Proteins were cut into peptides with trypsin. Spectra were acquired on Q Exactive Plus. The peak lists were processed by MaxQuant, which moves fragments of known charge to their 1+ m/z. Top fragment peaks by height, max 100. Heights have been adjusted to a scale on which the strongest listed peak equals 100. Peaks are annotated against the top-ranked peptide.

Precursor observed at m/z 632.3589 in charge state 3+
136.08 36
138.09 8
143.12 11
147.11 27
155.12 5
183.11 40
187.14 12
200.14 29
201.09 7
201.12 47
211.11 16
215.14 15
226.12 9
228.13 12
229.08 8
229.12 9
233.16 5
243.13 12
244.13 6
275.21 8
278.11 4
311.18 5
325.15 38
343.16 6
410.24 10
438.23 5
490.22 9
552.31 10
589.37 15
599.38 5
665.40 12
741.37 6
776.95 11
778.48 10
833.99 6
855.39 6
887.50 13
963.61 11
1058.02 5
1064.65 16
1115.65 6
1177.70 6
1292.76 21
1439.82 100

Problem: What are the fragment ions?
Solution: y1 = 147.11, y2 = 275.21, y4 = 552.31, y5 = 665.40, y6 = 778.48, y8 = 963.61, y9 = 1064.65, y10++ = 589.37, y11 = 1292.76, y12 = 1439.82, y13++ = 776.95, y14++ = 833.99, b2 = 229.12, b3 = 343.16, b2-H2O = 211.11, b3-H2O = 325.15, b4-H2O = 438.23, a2 = 201.12, int IT-CO = 187.14, int NI-CO = 200.14, int IT = 215.14, int NI = 228.13, Imm-Y = 136.08

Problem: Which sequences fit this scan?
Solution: EVNIFDITGKLIYNKK
Assignment confidence: secure, 99%

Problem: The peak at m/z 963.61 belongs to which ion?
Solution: The peak at m/z 963.61 is y8: the last 8 residues (GKLIYNKK), charge 1+.

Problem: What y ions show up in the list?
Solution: y1, y2, y4, y5, y6, y8, y9, y10, y11, y12, y13 and y14.

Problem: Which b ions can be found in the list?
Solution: b2 and b3.

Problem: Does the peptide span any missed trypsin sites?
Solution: 2 in total, after K10 and K15.